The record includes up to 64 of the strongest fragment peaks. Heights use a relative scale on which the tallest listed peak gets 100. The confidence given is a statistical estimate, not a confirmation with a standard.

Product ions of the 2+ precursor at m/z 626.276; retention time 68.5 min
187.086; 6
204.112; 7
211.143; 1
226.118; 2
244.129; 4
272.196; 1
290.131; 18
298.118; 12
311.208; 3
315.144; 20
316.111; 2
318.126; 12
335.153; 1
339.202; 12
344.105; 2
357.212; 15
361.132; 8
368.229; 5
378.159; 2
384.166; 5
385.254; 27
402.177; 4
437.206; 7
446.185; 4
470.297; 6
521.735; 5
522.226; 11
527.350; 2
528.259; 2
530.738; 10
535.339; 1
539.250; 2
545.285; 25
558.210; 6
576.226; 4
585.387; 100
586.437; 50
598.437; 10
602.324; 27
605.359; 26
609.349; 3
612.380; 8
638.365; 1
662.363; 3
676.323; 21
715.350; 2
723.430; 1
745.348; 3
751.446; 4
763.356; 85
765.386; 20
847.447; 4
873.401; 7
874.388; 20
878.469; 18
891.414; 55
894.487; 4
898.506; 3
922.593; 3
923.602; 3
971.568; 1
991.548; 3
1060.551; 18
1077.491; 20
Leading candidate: (+43.01)-MWQSMC(+57.02)PLR
P(correct): 99%
Monoisotopic mass: 1250.5359 Da; Bonds covered: 6 of 8; Order not fixed by the main ion series: P7-R9
Peak labels: y(6) 763.356, y(7) 891.414, y(3) 385.254, y(4) 545.285, y(5) 676.323, y(8) 1077.491, y(7)-NH3 874.388, y(8)-NH3(2+) 530.738, b(2) 361.132, y(7)-H2O(2+) 437.206, y(7)-H2O 873.401, b(4)-H2O 558.210, y(3)-NH3 368.229, internal WQS-H2O 384.166, internal WQS 402.177, b(4) 576.226, y(6)-H2O 745.348, y(4)-NH3 528.259, y(8)(2+) 539.250

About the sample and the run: organism=Homo sapiens. BT-474 cell lysates digested; full proteome fractionated by hydrophilic strong anion exchange (24 fractions) and phosphopeptides enriched and fractionated (4 fractions); LC-MS/MS on a Q Exactive. Experimental condition: strain: BT-474; material: cultured breast cancer cells; extract: full proteome, hydrophilic strong anion exchange fractionation; fraction: 2. Proteolysis was carried out with trypsin. Tandem mass spectra were obtained by HCD.